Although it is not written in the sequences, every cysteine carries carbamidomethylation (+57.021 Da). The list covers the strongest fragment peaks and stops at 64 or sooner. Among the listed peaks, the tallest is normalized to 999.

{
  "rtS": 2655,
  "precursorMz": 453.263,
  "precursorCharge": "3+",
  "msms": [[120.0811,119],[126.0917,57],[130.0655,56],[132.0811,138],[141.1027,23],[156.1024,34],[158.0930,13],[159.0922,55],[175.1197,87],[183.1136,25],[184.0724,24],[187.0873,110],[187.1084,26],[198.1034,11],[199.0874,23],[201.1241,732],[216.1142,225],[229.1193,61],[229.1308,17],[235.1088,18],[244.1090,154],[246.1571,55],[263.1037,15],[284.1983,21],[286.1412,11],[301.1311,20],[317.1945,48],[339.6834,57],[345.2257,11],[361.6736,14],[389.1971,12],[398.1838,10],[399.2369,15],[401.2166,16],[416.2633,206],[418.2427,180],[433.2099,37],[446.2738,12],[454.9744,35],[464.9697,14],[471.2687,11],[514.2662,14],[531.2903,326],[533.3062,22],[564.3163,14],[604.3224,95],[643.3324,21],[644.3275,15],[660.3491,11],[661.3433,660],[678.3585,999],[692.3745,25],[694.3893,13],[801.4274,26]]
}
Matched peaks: 175.1197 = y1 | 345.2257 = y3 | 446.2738 = y4 | 533.3062 = y5 | 284.1983 = b2 | 158.0930 = y1-NH3 | 126.0917 = imm(K(ac)-NH3)
ID: IK(ac)LEK(ac)ESTLGR 20%; (ac)-IKLEK(ac)ESTLGR 10%

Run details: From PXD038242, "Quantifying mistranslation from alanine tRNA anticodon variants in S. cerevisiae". The specimen is from Saccharomyces cerevisiae. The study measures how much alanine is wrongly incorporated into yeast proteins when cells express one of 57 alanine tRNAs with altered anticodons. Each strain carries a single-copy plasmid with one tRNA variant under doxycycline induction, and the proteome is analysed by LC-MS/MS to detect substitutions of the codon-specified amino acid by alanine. The sample: material: cells; medium: medium lacking leucine and uracil. Enzyme: trypsin. Acquisition details: instrument Orbitrap Eclipse, fragmentation HCD.